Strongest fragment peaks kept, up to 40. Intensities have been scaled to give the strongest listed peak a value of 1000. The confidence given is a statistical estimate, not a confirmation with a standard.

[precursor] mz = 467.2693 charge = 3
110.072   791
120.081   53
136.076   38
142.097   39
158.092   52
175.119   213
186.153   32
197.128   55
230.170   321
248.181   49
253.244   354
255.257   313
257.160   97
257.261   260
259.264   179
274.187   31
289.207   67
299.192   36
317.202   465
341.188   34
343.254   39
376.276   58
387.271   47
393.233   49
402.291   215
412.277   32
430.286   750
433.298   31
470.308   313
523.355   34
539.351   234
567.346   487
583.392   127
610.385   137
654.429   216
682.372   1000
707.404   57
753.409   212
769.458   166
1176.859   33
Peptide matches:
* [TMT6plex]-SLHDAIM[Oxidation]IVR [very strong]
Theoretical neutral mass: 1398.7856 Da | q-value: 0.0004 | Taxon: Pisum sativum | Stretches of unproven order: I6-M7
Peak assignments:
- Imm-H, 110.072
- y_1-17, 158.092
- y_1, 175.119
- whole tag, 230.170
- y_2-17, 257.160
- y_2, 274.187
- a_1, 289.207
- b_1, 317.202
- y_3, 387.271
- a_2, 402.291
- b_2-18, 412.277
- b_2, 430.286
- y_4-64, 470.308
- a_3, 539.351
- b_3, 567.346
- y_5-64, 583.392
- y_6-64, 654.429
- b_4, 682.372
- b_5, 753.409
- y_7-64, 769.458

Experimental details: The sample originates from Lathyrus oleraceus subsp. oleraceus. Recorded for this sample: material: seed protein isolate. Proteins were digested with trypsin. The spectra were recorded on Q Exactive.